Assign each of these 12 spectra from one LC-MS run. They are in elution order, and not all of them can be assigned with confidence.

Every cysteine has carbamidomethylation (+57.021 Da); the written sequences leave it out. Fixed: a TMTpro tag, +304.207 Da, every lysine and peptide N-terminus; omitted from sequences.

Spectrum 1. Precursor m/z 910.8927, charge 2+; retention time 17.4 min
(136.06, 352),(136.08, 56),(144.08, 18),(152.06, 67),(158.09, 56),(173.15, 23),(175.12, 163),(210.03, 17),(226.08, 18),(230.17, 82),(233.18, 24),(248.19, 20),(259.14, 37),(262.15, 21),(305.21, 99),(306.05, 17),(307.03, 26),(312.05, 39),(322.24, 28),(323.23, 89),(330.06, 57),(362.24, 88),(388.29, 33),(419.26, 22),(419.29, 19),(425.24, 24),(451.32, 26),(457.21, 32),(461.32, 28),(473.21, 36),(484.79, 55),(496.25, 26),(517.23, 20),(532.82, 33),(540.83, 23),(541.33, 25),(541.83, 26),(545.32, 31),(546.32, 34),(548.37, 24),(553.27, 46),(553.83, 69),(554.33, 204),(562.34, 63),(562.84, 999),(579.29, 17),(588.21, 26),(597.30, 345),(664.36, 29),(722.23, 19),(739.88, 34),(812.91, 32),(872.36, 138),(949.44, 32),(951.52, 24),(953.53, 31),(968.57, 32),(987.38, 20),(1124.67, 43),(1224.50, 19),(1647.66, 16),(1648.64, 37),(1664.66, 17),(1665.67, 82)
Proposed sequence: GPSCQDCDTGYTR
How sure: likely
Runners-up: none
What each peak is:
(136.06, 352) <n/a>,(136.08, 56) <immonium Y>,(144.08, 18) <n/a>,(152.06, 67) <n/a>,(158.09, 56) <y1-NH3>,(173.15, 23) <n/a>,(175.12, 163) <y1>,(210.03, 17) <n/a>,(226.08, 18) <n/a>,(230.17, 82) <n/a>,(233.18, 24) <n/a>,(248.19, 20) <n/a>,(259.14, 37) <y2-NH3>,(262.15, 21) <n/a>,(305.21, 99) <whole tag>,(306.05, 17) <n/a>,(307.03, 26) <n/a>,(312.05, 39) <n/a>,(322.24, 28) <n/a>,(323.23, 89) <n/a>,(330.06, 57) <n/a>,(362.24, 88) <b1>,(388.29, 33) <n/a>,(419.26, 22) <n/a>,(419.29, 19) <n/a>,(425.24, 24) <n/a>,(451.32, 26) <n/a>,(457.21, 32) <n/a>,(461.32, 28) <n/a>,(473.21, 36) <n/a>,(484.79, 55) <n/a>,(496.25, 26) <y4>,(517.23, 20) <n/a>,(532.82, 33) <n/a>,(540.83, 23) <n/a>,(541.33, 25) <n/a>,(541.83, 26) <n/a>,(545.32, 31) <n/a>,(546.32, 34) <b3>,(548.37, 24) <n/a>,(553.27, 46) <n/a>,(553.83, 69) <n/a>,(554.33, 204) <n/a>,(562.34, 63) <n/a>,(562.84, 999) <n/a>,(579.29, 17) <y5-H2O>,(588.21, 26) <int. PSCQD>,(597.30, 345) <y5>,(664.36, 29) <n/a>,(722.23, 19) <n/a>,(739.88, 34) <n/a>,(812.91, 32) <n/a>,(872.36, 138) <y7>,(949.44, 32) <b6>,(951.52, 24) <n/a>,(953.53, 31) <n/a>,(968.57, 32) <n/a>,(987.38, 20) <y8>,(1124.67, 43) <n/a>,(1224.50, 19) <b8>,(1647.66, 16) <n/a>,(1648.64, 37) <n/a>,(1664.66, 17) <n/a>,(1665.67, 82) <n/a>

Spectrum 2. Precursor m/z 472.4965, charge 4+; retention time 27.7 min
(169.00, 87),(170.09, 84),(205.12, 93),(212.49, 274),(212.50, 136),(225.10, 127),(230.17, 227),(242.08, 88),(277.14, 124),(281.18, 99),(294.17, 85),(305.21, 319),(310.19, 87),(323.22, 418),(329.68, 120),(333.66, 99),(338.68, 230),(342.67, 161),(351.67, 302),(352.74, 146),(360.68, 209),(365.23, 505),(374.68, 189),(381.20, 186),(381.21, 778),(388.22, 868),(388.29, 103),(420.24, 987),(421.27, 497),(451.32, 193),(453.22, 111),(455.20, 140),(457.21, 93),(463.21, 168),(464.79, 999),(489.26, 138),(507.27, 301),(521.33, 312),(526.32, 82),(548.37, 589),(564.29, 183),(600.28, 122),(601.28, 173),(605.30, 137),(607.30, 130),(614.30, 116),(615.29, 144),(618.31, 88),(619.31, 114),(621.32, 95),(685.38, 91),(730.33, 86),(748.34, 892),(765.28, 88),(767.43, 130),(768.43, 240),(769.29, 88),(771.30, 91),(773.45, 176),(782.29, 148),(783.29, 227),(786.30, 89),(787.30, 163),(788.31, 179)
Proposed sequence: DSGS[+79.9663]DLSHRPK
How sure: confident
Runners-up: none
Bond coverage: 9 of 10; From protein: Histone acetyltransferase KAT7 (Kat7, Q5SVQ0); Taxon: Mus musculus; Order not shown by the fragments: S4-D5
What each peak is:
(169.00, 87) <n/a>,(170.09, 84) <n/a>,(205.12, 93) <n/a>,(212.49, 274) <n/a>,(212.50, 136) <n/a>,(225.10, 127) <n/a>,(230.17, 227) <n/a>,(242.08, 88) <n/a>,(277.14, 124) <n/a>,(281.18, 99) <y4(3+)>,(294.17, 85) <n/a>,(305.21, 319) <whole tag>,(310.19, 87) <y5(3+)>,(323.22, 418) <n/a>,(329.68, 120) <n/a>,(333.66, 99) <n/a>,(338.68, 230) <n/a>,(342.67, 161) <n/a>,(351.67, 302) <n/a>,(352.74, 146) <y3(2+)>,(360.68, 209) <n/a>,(365.23, 505) <n/a>,(374.68, 189) <n/a>,(381.20, 186) <int. SHR>,(381.21, 778) <n/a>,(388.22, 868) <n/a>,(388.29, 103) <n/a>,(420.24, 987) <b1>,(421.27, 497) <y4(2+)>,(451.32, 193) <y1>,(453.22, 111) <n/a>,(455.20, 140) <n/a>,(457.21, 93) <n/a>,(463.21, 168) <n/a>,(464.79, 999) <y5(2+)>,(489.26, 138) <b2-H2O>,(507.27, 301) <b2>,(521.33, 312) <y6(2+)>,(526.32, 82) <n/a>,(548.37, 589) <y2>,(564.29, 183) <b3>,(600.28, 122) <n/a>,(601.28, 173) <n/a>,(605.30, 137) <n/a>,(607.30, 130) <n/a>,(614.30, 116) <n/a>,(615.29, 144) <n/a>,(618.31, 88) <n/a>,(619.31, 114) <n/a>,(621.32, 95) <b9-H3PO4(2+)>,(685.38, 91) <y10-H3PO4(2+)>,(730.33, 86) <n/a>,(748.34, 892) <b5-H3PO4>,(765.28, 88) <n/a>,(767.43, 130) <n/a>,(768.43, 240) <n/a>,(769.29, 88) <n/a>,(771.30, 91) <n/a>,(773.45, 176) <n/a>,(782.29, 148) <n/a>,(783.29, 227) <n/a>,(786.30, 89) <n/a>,(787.30, 163) <n/a>,(788.31, 179) <n/a>

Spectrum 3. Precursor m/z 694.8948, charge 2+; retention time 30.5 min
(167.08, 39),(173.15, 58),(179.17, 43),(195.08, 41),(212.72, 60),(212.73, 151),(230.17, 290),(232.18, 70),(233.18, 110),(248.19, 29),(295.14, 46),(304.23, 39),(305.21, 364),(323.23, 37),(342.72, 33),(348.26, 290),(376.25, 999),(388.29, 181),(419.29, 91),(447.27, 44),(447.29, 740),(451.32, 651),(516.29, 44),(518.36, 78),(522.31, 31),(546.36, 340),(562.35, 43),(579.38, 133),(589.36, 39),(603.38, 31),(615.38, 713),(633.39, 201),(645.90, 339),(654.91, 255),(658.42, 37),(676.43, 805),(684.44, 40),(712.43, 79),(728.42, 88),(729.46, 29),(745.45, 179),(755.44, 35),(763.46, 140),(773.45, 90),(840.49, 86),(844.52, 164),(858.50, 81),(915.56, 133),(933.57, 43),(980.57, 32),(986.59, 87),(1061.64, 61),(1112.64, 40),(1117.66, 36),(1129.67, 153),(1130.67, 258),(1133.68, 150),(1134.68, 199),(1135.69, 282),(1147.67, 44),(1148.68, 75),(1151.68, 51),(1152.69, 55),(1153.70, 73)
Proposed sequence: AAVS[+79.9663]PQK
How sure: probable
Runners-up: none
Bond coverage: 6 of 6; Order not shown by the fragments: none
What each peak is:
(167.08, 39) <n/a>,(173.15, 58) <n/a>,(179.17, 43) <n/a>,(195.08, 41) <n/a>,(212.72, 60) <n/a>,(212.73, 151) <n/a>,(230.17, 290) <n/a>,(232.18, 70) <n/a>,(233.18, 110) <n/a>,(248.19, 29) <n/a>,(295.14, 46) <n/a>,(304.23, 39) <n/a>,(305.21, 364) <whole tag>,(323.23, 37) <n/a>,(342.72, 33) <n/a>,(348.26, 290) <a1>,(376.25, 999) <b1>,(388.29, 181) <n/a>,(419.29, 91) <a2>,(447.27, 44) <n/a>,(447.29, 740) <b2>,(451.32, 651) <y1>,(516.29, 44) <n/a>,(518.36, 78) <a3>,(522.31, 31) <n/a>,(546.36, 340) <b3>,(562.35, 43) <y2-NH3>,(579.38, 133) <y2>,(589.36, 39) <n/a>,(603.38, 31) <n/a>,(615.38, 713) <b4-H3PO4>,(633.39, 201) <n/a>,(645.90, 339) <p-H3PO4(2+)>,(654.91, 255) <n/a>,(658.42, 37) <y3-H2O>,(676.43, 805) <y3>,(684.44, 40) <n/a>,(712.43, 79) <b5-H3PO4>,(728.42, 88) <n/a>,(729.46, 29) <n/a>,(745.45, 179) <y4-H3PO4>,(755.44, 35) <n/a>,(763.46, 140) <n/a>,(773.45, 90) <n/a>,(840.49, 86) <b6-H3PO4>,(844.52, 164) <y5-H3PO4>,(858.50, 81) <n/a>,(915.56, 133) <y6-H3PO4>,(933.57, 43) <n/a>,(980.57, 32) <n/a>,(986.59, 87) <n/a>,(1061.64, 61) <n/a>,(1112.64, 40) <n/a>,(1117.66, 36) <n/a>,(1129.67, 153) <n/a>,(1130.67, 258) <n/a>,(1133.68, 150) <n/a>,(1134.68, 199) <n/a>,(1135.69, 282) <n/a>,(1147.67, 44) <n/a>,(1148.68, 75) <n/a>,(1151.68, 51) <n/a>,(1152.69, 55) <n/a>,(1153.70, 73) <n/a>

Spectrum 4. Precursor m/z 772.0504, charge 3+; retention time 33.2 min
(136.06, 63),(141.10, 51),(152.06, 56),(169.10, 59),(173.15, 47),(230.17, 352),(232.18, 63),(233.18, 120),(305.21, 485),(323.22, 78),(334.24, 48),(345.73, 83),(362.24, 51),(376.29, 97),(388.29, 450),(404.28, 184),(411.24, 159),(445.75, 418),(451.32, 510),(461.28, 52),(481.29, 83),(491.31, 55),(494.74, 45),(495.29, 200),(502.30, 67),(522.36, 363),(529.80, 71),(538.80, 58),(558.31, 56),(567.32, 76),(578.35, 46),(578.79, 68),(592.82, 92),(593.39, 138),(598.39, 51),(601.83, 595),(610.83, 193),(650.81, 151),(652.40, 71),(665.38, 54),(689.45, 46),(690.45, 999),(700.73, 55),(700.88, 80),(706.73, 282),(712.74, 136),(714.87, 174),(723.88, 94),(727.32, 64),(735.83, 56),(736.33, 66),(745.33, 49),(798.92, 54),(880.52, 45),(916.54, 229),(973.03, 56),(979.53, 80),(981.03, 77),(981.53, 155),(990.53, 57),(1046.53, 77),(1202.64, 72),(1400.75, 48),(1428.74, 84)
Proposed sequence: VSSSRS[+79.9663]VSGS[+79.9663]PEPAAK
How sure: probable
Runners-up: none
Bond coverage: 11 of 15; From protein: Serine/arginine repetitive matrix protein 1 (Srrm1, Q52KI8); Taxon: Mus musculus; Order not shown by the fragments: V7-S10, P11-E12
What each peak is:
(136.06, 63) <n/a>,(141.10, 51) <int. PA-CO>,(152.06, 56) <n/a>,(169.10, 59) <int. PA>,(173.15, 47) <n/a>,(230.17, 352) <n/a>,(232.18, 63) <n/a>,(233.18, 120) <n/a>,(305.21, 485) <whole tag>,(323.22, 78) <n/a>,(334.24, 48) <n/a>,(345.73, 83) <y4(2+)>,(362.24, 51) <n/a>,(376.29, 97) <a1>,(388.29, 450) <n/a>,(404.28, 184) <b1>,(411.24, 159) <b5(2+)>,(445.75, 418) <b6-H3PO4(2+)>,(451.32, 510) <y1>,(461.28, 52) <n/a>,(481.29, 83) <n/a>,(491.31, 55) <b2>,(494.74, 45) <b6(2+)>,(495.29, 200) <b7-H3PO4(2+)>,(502.30, 67) <n/a>,(522.36, 363) <y2>,(529.80, 71) <n/a>,(538.80, 58) <b8-H3PO4(2+)>,(558.31, 56) <n/a>,(567.32, 76) <b9-H3PO4(2+)>,(578.35, 46) <b3>,(578.79, 68) <b8-H2O(2+)>,(592.82, 92) <n/a>,(593.39, 138) <y3>,(598.39, 51) <n/a>,(601.83, 595) <n/a>,(610.83, 193) <n/a>,(650.81, 151) <b10-H3PO4(2+)>,(652.40, 71) <n/a>,(665.38, 54) <b4>,(689.45, 46) <n/a>,(690.45, 999) <y4>,(700.73, 55) <n/a>,(700.88, 80) <n/a>,(706.73, 282) <n/a>,(712.74, 136) <n/a>,(714.87, 174) <n/a>,(723.88, 94) <n/a>,(727.32, 64) <n/a>,(735.83, 56) <n/a>,(736.33, 66) <n/a>,(745.33, 49) <n/a>,(798.92, 54) <n/a>,(880.52, 45) <n/a>,(916.54, 229) <y6>,(973.03, 56) <n/a>,(979.53, 80) <n/a>,(981.03, 77) <n/a>,(981.53, 155) <n/a>,(990.53, 57) <n/a>,(1046.53, 77) <n/a>,(1202.64, 72) <n/a>,(1400.75, 48) <n/a>,(1428.74, 84) <n/a>

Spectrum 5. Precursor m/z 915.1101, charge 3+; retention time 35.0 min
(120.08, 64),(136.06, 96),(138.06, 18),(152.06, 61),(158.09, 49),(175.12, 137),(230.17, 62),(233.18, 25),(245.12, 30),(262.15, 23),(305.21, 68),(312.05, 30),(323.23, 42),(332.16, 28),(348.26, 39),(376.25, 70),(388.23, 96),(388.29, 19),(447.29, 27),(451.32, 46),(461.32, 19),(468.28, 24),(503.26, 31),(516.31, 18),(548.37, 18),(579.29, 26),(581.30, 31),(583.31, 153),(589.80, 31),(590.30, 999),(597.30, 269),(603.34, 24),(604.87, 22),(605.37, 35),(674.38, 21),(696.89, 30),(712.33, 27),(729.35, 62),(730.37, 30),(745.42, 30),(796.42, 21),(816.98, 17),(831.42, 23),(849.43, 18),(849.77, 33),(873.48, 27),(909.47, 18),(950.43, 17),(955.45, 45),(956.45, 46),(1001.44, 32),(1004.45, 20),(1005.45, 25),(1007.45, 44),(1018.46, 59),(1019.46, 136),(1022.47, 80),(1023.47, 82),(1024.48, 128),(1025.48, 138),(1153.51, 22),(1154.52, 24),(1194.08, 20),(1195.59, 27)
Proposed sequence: unknown

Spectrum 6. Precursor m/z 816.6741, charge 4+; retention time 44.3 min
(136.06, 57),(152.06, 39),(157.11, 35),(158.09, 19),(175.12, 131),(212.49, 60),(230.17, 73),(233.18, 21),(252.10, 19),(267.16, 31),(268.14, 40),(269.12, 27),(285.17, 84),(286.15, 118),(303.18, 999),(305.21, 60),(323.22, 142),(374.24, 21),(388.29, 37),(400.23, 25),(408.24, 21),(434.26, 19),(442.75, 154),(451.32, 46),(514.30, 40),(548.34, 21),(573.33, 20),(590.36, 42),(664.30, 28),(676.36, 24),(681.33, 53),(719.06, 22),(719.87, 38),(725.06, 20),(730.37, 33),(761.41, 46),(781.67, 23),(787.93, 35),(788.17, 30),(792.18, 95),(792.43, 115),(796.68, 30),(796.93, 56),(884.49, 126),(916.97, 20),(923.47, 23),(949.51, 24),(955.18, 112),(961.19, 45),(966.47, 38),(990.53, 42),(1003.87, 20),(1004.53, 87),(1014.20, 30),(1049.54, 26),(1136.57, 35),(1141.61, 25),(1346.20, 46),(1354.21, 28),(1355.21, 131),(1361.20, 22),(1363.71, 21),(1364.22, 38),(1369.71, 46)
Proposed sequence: ERPQS[+79.9663]PGKQESPGITPPRTNDQR
How sure: probable
Runners-up: none
Bond coverage: 9 of 22; From protein: Proliferation marker protein Ki-67 (Mki67, E9PVX6); Taxon: Mus musculus; Order not shown by the fragments: P3-Q4, P6-E10, P12-N20
What each peak is:
(136.06, 57) <n/a>,(152.06, 39) <n/a>,(157.11, 35) <y1-H2O>,(158.09, 19) <y1-NH3>,(175.12, 131) <y1>,(212.49, 60) <n/a>,(230.17, 73) <n/a>,(233.18, 21) <n/a>,(252.10, 19) <n/a>,(267.16, 31) <n/a>,(268.14, 40) <n/a>,(269.12, 27) <n/a>,(285.17, 84) <y2-H2O>,(286.15, 118) <y2-NH3>,(303.18, 999) <y2>,(305.21, 60) <whole tag>,(323.22, 142) <n/a>,(374.24, 21) <n/a>,(388.29, 37) <n/a>,(400.23, 25) <n/a>,(408.24, 21) <b4(2+)>,(434.26, 19) <b1>,(442.75, 154) <b5-H3PO4(2+)>,(451.32, 46) <n/a>,(514.30, 40) <n/a>,(548.34, 21) <n/a>,(573.33, 20) <b2-NH3>,(590.36, 42) <b2>,(664.30, 28) <n/a>,(676.36, 24) <y12(2+)>,(681.33, 53) <int. PPRTND>,(719.06, 22) <n/a>,(719.87, 38) <y13(2+)>,(725.06, 20) <n/a>,(730.37, 33) <n/a>,(761.41, 46) <y18(3+)>,(781.67, 23) <n/a>,(787.93, 35) <n/a>,(788.17, 30) <n/a>,(792.18, 95) <p-H3PO4(4+)>,(792.43, 115) <p-H3PO4(4+) M+1>,(796.68, 30) <n/a>,(796.93, 56) <n/a>,(884.49, 126) <b5-H3PO4>,(916.97, 20) <n/a>,(923.47, 23) <n/a>,(949.51, 24) <b20(3+)>,(955.18, 112) <n/a>,(961.19, 45) <n/a>,(966.47, 38) <y8-NH3>,(990.53, 42) <n/a>,(1003.87, 20) <n/a>,(1004.53, 87) <n/a>,(1014.20, 30) <n/a>,(1049.54, 26) <n/a>,(1136.57, 35) <n/a>,(1141.61, 25) <y18(2+)>,(1346.20, 46) <n/a>,(1354.21, 28) <n/a>,(1355.21, 131) <n/a>,(1361.20, 22) <n/a>,(1363.71, 21) <n/a>,(1364.22, 38) <n/a>,(1369.71, 46) <n/a>

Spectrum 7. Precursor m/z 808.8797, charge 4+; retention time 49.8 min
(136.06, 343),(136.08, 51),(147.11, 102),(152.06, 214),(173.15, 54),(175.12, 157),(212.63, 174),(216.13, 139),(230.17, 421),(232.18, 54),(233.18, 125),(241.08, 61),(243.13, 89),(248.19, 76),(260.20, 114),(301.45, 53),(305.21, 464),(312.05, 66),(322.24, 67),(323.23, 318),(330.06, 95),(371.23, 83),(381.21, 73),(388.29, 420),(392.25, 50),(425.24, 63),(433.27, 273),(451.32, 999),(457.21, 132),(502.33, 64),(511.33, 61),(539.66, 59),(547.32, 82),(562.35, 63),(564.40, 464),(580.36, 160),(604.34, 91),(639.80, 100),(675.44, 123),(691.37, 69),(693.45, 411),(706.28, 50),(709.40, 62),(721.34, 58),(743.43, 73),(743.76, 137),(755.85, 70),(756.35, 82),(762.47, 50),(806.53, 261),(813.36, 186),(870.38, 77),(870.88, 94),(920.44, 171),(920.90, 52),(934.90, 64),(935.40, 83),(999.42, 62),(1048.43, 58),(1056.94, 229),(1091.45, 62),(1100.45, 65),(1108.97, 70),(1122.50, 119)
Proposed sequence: no peptide assigned

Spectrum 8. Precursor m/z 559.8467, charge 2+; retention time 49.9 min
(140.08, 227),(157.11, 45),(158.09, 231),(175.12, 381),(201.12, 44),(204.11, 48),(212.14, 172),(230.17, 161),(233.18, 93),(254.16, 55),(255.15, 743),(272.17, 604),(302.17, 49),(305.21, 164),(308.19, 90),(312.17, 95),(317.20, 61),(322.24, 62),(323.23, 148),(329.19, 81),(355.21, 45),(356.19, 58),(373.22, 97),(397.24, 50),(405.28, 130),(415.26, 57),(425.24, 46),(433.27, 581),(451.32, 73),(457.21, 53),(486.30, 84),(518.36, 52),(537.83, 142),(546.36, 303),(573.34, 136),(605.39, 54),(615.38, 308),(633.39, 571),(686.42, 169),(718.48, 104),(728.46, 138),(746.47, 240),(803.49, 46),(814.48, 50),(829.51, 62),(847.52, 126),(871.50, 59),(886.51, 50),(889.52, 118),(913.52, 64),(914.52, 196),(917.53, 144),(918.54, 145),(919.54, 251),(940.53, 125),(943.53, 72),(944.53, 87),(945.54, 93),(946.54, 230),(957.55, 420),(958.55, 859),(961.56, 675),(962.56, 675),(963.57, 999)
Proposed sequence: QLSLTPR
How sure: probable
Runners-up: none
Bond coverage: 6 of 6; From protein: Large ribosomal subunit protein mL39 (Mrpl39, Q9JKF7); Taxon: Mus musculus; Order not shown by the fragments: none
What each peak is:
(140.08, 227) <n/a>,(157.11, 45) <y1-H2O>,(158.09, 231) <y1-NH3>,(175.12, 381) <y1>,(201.12, 44) <int. LS>,(204.11, 48) <n/a>,(212.14, 172) <n/a>,(230.17, 161) <n/a>,(233.18, 93) <n/a>,(254.16, 55) <y2-H2O>,(255.15, 743) <y2-NH3>,(272.17, 604) <y2>,(302.17, 49) <int. SLT>,(305.21, 164) <whole tag>,(308.19, 90) <n/a>,(312.17, 95) <n/a>,(317.20, 61) <n/a>,(322.24, 62) <n/a>,(323.23, 148) <n/a>,(329.19, 81) <n/a>,(355.21, 45) <y3-H2O>,(356.19, 58) <y3-NH3>,(373.22, 97) <y3>,(397.24, 50) <n/a>,(405.28, 130) <a1>,(415.26, 57) <int. LSLT>,(425.24, 46) <n/a>,(433.27, 581) <b1>,(451.32, 73) <n/a>,(457.21, 53) <n/a>,(486.30, 84) <y4>,(518.36, 52) <a2>,(537.83, 142) <n/a>,(546.36, 303) <b2>,(573.34, 136) <y5>,(605.39, 54) <a3>,(615.38, 308) <b3-H2O>,(633.39, 571) <b3>,(686.42, 169) <y6>,(718.48, 104) <a4>,(728.46, 138) <b4-H2O>,(746.47, 240) <b4>,(803.49, 46) <n/a>,(814.48, 50) <n/a>,(829.51, 62) <b5-H2O>,(847.52, 126) <b5>,(871.50, 59) <n/a>,(886.51, 50) <n/a>,(889.52, 118) <n/a>,(913.52, 64) <n/a>,(914.52, 196) <n/a>,(917.53, 144) <n/a>,(918.54, 145) <n/a>,(919.54, 251) <n/a>,(940.53, 125) <n/a>,(943.53, 72) <n/a>,(944.53, 87) <n/a>,(945.54, 93) <n/a>,(946.54, 230) <n/a>,(957.55, 420) <n/a>,(958.55, 859) <n/a>,(961.56, 675) <n/a>,(962.56, 675) <n/a>,(963.57, 999) <n/a>

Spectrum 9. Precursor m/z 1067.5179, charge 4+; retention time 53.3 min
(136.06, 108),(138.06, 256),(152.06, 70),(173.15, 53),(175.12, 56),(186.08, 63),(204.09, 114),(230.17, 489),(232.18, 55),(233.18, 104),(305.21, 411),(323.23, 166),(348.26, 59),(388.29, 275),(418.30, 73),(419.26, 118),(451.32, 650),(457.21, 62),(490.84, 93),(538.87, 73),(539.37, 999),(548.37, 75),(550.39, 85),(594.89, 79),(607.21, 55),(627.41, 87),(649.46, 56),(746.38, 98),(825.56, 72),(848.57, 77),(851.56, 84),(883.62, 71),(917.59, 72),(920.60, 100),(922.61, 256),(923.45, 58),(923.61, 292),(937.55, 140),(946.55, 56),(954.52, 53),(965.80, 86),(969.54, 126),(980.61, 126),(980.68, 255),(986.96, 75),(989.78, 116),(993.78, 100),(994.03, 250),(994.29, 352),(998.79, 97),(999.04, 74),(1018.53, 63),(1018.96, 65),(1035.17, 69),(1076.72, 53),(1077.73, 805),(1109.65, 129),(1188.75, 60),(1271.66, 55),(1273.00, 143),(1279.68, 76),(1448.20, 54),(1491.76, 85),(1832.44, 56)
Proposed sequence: no peptide assigned

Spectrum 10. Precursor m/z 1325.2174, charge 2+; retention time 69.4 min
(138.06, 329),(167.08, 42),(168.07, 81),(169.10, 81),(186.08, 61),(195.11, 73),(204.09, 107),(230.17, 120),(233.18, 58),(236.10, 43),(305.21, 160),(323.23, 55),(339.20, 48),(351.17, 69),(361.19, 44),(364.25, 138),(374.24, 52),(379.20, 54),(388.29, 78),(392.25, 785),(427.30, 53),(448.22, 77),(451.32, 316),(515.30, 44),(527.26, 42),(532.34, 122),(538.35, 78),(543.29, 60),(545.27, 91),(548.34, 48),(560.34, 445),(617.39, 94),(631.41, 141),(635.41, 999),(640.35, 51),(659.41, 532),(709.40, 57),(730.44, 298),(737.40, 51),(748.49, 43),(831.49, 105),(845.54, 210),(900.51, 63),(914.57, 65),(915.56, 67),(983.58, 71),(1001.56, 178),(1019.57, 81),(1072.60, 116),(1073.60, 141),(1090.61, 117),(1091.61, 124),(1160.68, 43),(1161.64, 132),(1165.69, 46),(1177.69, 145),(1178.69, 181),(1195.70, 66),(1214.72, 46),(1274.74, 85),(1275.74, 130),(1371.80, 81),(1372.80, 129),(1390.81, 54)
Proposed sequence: not identified

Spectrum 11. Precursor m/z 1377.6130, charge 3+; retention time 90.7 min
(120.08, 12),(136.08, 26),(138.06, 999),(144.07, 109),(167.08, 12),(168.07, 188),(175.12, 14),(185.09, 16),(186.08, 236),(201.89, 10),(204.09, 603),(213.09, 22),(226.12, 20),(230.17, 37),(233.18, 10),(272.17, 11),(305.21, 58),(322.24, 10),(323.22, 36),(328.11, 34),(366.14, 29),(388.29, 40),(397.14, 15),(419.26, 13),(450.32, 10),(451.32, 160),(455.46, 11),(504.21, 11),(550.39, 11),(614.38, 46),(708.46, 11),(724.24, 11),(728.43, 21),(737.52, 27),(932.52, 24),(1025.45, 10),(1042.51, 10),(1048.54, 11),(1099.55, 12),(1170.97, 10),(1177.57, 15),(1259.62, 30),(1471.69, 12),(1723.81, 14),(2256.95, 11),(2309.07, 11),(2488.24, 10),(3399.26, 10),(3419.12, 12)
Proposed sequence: unknown

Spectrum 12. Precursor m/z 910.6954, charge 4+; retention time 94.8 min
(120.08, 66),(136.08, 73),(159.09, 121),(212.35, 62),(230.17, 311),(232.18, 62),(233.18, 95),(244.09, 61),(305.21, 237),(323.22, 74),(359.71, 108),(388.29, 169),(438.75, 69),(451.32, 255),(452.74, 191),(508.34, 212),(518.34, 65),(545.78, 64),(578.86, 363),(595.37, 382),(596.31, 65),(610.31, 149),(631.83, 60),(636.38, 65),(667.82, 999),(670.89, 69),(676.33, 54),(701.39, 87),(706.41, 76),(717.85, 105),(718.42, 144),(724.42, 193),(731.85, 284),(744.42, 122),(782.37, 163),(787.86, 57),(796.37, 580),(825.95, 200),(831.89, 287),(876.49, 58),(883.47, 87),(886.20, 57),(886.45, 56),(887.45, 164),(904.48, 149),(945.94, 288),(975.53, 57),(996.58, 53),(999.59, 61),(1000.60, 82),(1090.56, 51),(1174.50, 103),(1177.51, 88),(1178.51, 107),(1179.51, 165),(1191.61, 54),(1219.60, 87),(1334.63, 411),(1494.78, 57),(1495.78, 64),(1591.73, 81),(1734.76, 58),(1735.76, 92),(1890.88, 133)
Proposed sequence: unknown

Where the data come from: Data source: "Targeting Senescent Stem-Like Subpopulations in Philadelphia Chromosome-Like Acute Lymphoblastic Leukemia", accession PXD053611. Sample from Mus musculus. The sample: run type: fraction series; material: leukemia cells from xenograft; health: CRLF2-rearranged Ph-like B-cell acute lymphoblastic leukemia; treatment: ruxolitinib in vivo; extract: TiO2 phosphopeptide enrichment; mixed channels: ruxolitinib 0, 3, 7, 28, 56 days in two xenograft models; fraction: 18. The proteins had been digested by trypsin. The instrument was Q Exactive HF, and the fragmentation method was HCD.